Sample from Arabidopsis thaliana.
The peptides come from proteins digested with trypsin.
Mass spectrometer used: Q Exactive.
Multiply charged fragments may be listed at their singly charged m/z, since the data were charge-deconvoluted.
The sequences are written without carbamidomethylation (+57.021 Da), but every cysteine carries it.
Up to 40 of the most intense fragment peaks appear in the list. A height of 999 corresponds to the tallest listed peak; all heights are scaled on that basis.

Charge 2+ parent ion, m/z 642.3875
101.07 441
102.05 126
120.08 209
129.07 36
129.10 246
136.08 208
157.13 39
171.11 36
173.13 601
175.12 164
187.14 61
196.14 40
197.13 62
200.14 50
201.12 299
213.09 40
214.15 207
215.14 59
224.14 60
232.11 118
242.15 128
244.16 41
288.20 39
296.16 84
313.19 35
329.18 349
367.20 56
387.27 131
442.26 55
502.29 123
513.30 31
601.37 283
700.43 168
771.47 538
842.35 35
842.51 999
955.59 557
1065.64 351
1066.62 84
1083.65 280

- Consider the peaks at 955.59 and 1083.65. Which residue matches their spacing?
  The gap is 128.06, which matches glutamine (Q), residue mass 128.06.

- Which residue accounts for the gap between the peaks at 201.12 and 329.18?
  The residue mass of glutamine (Q) is 128.06, which matches the gap of 128.06.

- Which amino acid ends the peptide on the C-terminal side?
  Lysine [K].

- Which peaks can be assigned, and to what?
  700.43 → y7
771.47 → y8 +A
842.51 → y9 +A
955.59 → y10 +L
1083.65 → y11 +Q
201.12 → b2 +SL
329.18 → b3 +Q
442.26 → b4 +L
513.30 → b5 +A
1066.62 → b11
129.10 → y1-H2O
200.14 → y2-H2O
173.13 → a2
171.11 → int. AV
214.15 → int. LQ-CO
242.15 → int. LQ
313.19 → int. QLA
101.07 → imm Q

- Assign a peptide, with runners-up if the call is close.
  SLQLAAAVLAQAK - 95%

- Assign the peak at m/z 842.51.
  Ion y9 is the peak at m/z 842.51: the last 9 residues (AAAVLAQAK), charge 1+.

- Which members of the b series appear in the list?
  b2, b3, b4, b5 and b11.

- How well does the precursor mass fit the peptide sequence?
  The error is -0.3 ppm relative to the theoretical m/z of 642.3877.